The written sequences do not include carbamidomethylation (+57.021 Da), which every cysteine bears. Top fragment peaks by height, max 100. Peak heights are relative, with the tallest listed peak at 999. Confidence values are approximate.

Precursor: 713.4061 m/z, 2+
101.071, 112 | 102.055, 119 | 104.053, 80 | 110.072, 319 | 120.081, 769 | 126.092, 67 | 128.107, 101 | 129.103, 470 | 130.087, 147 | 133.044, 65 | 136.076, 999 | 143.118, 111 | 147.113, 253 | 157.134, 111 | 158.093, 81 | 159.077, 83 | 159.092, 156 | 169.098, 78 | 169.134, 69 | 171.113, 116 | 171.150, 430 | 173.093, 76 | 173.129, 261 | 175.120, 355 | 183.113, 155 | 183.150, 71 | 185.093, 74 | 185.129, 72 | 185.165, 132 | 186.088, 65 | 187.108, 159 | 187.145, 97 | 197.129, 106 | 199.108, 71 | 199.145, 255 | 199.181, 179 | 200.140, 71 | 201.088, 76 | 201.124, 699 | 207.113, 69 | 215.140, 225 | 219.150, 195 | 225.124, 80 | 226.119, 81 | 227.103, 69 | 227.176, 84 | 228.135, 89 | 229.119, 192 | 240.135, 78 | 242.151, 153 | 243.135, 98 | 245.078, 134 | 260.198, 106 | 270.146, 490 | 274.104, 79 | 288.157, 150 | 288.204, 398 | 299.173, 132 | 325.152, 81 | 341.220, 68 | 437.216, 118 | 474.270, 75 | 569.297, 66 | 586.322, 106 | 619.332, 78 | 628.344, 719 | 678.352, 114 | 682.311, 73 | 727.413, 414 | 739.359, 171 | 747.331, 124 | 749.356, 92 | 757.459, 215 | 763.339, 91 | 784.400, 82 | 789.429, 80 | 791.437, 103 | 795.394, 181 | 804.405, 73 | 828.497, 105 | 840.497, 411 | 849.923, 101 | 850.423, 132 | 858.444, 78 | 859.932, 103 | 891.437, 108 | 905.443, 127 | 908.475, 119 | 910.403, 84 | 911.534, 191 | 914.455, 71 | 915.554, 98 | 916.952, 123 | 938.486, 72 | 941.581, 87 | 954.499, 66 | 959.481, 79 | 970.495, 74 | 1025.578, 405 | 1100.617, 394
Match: SSLINAIVPGADLR (high, 95%); else SLSINAIVPGADLR (very low, 5%)
Modifications: none
Matched intensity: 25%
Neutral mass: 1424.798 Da
Fragment annotation, taking the likeliest candidate: 628.344 y6, 270.146 b3-H2O, 727.413 y7, 840.497 y8, 1025.578 y10, 288.204 y2, 175.120 y1, 911.534 y9, 288.157 b3, 299.173 int(INA), 586.322 b6, 158.093 y1-NH3, 226.119 int(PGA), 474.270 y4, 341.220 int(LIN), 569.297 b6-NH3

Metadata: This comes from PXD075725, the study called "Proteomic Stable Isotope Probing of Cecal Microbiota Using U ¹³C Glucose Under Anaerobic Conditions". Conditions of this sample: organism: mouse cecal microbiota; treatment: 100% U-13C glucose labelling; medium: deoxygenated M9 medium with 0.3 g/L sodium thioglycolate; setting: anaerobic incubation. Protein digestion was performed with trypsin. Note that the data were acquired on Orbitrap Fusion Lumos with HCD fragmentation.